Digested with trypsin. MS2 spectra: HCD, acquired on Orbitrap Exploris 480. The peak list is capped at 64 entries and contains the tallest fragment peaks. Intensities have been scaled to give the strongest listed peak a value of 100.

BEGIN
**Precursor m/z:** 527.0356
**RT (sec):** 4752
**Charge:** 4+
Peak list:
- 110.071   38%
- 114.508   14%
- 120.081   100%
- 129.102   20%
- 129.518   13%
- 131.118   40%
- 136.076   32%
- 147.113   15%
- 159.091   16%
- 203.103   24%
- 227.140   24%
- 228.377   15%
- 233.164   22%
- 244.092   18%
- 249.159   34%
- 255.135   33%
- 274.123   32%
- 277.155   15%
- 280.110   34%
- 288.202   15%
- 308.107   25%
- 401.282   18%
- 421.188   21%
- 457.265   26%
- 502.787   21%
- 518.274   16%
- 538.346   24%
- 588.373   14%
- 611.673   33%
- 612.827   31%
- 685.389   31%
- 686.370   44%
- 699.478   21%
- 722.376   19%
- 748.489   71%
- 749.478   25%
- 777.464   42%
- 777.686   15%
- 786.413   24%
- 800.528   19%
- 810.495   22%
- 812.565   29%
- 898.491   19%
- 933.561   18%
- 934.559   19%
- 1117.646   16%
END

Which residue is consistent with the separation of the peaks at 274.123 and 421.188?
With a residue mass of 147.068, phenylalanine (F) matches the gap of 147.065.

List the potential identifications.
IC(+57.02)FLMAHDALNAPLHILR
Reliability: secure, 99%

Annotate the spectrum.
110.07 = imm H | 120.08 = imm F | 274.12 = b2 | 288.20 = y2 | 401.28 = y3 | 421.19 = b3 | 457.27 = y12(3+) | 538.35 = y4 | 685.39 = y12(2+) | 748.49 = y6 | 786.41 = y14(2+) | 933.56 = y8 | 934.56 = y8+i

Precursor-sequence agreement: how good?
The m/z calculates to 527.0341, so the error is +2.8 ppm.

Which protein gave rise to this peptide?
Zinc finger ZZ-type and EF-hand domain-containing protein 1 (Zzef1, Q5SSH7), residues 2428 to 2445.

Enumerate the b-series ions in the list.
b2 and b3.

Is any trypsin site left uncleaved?
It has none.